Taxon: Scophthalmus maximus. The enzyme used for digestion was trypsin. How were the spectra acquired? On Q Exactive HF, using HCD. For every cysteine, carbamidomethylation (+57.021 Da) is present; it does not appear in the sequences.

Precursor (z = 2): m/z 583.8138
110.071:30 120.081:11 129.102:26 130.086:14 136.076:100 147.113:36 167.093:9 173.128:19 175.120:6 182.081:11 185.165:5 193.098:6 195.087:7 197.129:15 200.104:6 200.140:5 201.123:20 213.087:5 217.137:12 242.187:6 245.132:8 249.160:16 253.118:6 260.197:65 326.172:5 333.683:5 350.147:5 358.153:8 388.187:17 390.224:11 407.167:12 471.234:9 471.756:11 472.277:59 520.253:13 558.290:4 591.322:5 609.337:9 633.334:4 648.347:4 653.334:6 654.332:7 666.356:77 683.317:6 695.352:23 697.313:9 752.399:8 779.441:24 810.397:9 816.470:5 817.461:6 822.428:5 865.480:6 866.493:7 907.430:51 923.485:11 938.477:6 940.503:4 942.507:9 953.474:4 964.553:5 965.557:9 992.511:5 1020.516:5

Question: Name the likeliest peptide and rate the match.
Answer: [Gln->pyro-Glu]-QIYIGHPDIK (secure)

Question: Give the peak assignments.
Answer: 136.076 Imm-Y, 666.356 y6, 260.197 y2, 472.277 y4, 907.430 b8, 147.113 y1, 110.071 Imm-H, 129.102 y1-H2O, 779.441 y7, 695.352 b6, 388.187 b3, 197.129 a2, 130.086 y1-NH3, 407.167 int. GHPD, 390.224 y7²⁺, 471.756 y8²⁺, 471.234 int. YIGH, 167.093 int. GH-CO, 609.337 y5, 942.507 y8, 195.087 int. GH, 242.187 y2-H2O, 213.087 int. PD, 326.172 int. PDI, 333.683 y6²⁺, 1020.516 b9, 591.322 y5-H2O, 350.147 int. HPD, 558.290 b5, 648.347 y6-H2O

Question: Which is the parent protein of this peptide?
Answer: RRM domain-containing protein (F2P81_000009, A0A6A4TFN9), residues 352 to 361 (shared; other genes: 1).

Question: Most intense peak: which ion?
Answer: mz=136.076; ion=Imm-Y; description=the immonium ion of tyrosine

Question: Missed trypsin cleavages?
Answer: No missed sites.

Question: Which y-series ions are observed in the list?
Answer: y1, y2, y4, y5, y6, y7 and y8.